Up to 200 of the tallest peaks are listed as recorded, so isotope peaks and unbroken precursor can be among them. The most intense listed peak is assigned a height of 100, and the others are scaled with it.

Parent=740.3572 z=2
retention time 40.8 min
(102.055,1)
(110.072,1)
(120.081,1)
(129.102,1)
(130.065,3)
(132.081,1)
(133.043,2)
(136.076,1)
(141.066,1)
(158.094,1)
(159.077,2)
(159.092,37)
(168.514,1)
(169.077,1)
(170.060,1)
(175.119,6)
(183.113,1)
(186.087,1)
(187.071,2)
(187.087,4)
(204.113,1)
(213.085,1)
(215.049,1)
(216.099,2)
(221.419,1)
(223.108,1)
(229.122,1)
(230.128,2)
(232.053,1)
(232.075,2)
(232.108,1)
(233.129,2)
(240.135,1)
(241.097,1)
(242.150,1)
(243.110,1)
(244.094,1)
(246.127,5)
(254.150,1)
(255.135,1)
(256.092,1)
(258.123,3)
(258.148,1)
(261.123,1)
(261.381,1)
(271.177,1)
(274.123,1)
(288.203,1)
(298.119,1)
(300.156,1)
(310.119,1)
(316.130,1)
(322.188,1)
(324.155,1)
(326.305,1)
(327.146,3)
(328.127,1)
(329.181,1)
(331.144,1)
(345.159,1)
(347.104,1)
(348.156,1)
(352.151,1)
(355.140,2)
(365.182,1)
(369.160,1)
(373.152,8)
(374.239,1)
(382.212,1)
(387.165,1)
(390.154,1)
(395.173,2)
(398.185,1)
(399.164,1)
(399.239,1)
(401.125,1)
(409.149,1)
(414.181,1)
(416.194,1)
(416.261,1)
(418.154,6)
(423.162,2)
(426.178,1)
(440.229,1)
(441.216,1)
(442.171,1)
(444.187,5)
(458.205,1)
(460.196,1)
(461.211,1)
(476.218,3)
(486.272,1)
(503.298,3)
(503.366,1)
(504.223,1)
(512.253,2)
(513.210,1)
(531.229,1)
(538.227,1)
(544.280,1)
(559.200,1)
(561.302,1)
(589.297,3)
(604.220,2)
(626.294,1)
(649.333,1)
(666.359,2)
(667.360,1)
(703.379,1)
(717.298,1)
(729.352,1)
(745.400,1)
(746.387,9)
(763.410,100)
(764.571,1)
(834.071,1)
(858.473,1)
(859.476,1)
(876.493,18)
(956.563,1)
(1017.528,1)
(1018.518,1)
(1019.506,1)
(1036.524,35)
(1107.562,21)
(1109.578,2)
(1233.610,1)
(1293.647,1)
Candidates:
1. GEWAC[Carbamidomethyl]IPYSQLR	secure
Monoisotopic mass: 1478.6976 Da
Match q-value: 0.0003
From protein: Fibronectin (Fn1, P11276)
Taxon: Mus musculus
Neutral mass: 1478.700 Da
Marked peaks: y(6) (763.410); imm W (159.092); y(8) (1036.524); y(9) (1107.562); y(7) (876.493); y(6)-NH3 (746.387); b(3) (373.152); y(1) (175.119); internal WAC[Carbamidomethyl] (418.154); b(4) (444.187); internal C[Carbamidomethyl]I-CO (246.127); internal PYSQ (476.218); y(4) (503.298); internal WA (258.123); internal PYSQL (589.297); imm C(cam) (133.043); internal WA-CO (230.128); internal AC[Carbamidomethyl] (232.075); y(5) (666.359); b(5) (604.220); b(2) (187.071); a(2) (159.077); b(3)-H2O (355.140); internal PY-CO (233.129); internal SQ (216.099); y(6)-H2O (745.400); y(2) (288.203); internal PY (261.123); y(1)-NH3 (158.094); internal PYS (348.156); y(6)++ (382.212); y(2)-NH3 (271.177); internal C[Carbamidomethyl]I (274.123); y(7)-H2O (858.473); y(3) (416.261); imm Y (136.076); y(10) (1293.647); b(6) (717.298); y(4)-NH3 (486.272); internal EW-H2O (298.119); y(8)-NH3 (1019.506); a(4) (416.194); y(8)-H2O (1018.518); internal EW (316.130); internal SQL (329.181); internal QL (242.150); a(3) (345.159); y(7)-H2O 13C (859.476); y(5)-NH3 (649.333); internal EWA (387.165); b(4)-H2O (426.178); y(3)-NH3 (399.239); imm E (102.055); y(5) 13C (667.360)

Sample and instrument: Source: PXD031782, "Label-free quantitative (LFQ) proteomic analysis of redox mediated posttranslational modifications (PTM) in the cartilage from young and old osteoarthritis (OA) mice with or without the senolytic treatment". Origin (species): Mus musculus. The study asks whether intra-articular senolytic treatment (UBX0101, a p53/MDM2 interaction inhibitor) changes oxidative post-translational modifications (advanced glycation and lipoxidation end products) and protein abundance in knee joint cartilage of young and aged mice with surgically induced osteoarthritis. Young (10 week) and aged (19 month) male mice received anterior cruciate ligament transection and then vehicle or UBX0101 injections, and cartilage proteins were analysed by label-free proteomics. enzyme=trypsin. Instrument = Q Exactive HF.